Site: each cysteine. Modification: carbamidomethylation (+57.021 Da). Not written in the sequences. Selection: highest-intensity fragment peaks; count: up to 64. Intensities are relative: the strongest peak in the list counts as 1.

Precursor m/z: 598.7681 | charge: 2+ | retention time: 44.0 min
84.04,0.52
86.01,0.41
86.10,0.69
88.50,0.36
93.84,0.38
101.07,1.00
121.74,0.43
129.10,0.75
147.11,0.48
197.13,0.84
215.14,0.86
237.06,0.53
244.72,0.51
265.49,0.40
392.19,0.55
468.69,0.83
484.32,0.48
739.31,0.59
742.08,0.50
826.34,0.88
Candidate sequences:
* EIQSSMENMK, probability 0.90
Formula: C47H81N13O19S2
Calculated monoisotopic mass: 1195.5213 Da
Explained intensity: 60%
Bond coverage: 4 of 9
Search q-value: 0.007
Neutral mass: 1195.522 Da
Order not shown by the fragments: E1-Q3, S5-E7, N8-M9
Peak labels:
147.11	y1 +K
392.19	y3 +NM
739.31	y6 +SME
826.34	y7 +S
129.10	y1-H2O
468.69	y8-H2O^2+
215.14	a2
84.04	imm. E-H2O
86.10	imm. L/I
101.07	imm. Q

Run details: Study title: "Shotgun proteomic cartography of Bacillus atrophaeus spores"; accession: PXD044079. Species sampled: Bacillus atrophaeus ATCC 9372. The sample: strain: ATCC 9372; material: spores; extract: SDS-PAGE single band, trypsin digest. The proteins were cleaved with trypsin. Instrument = Q Exactive HF.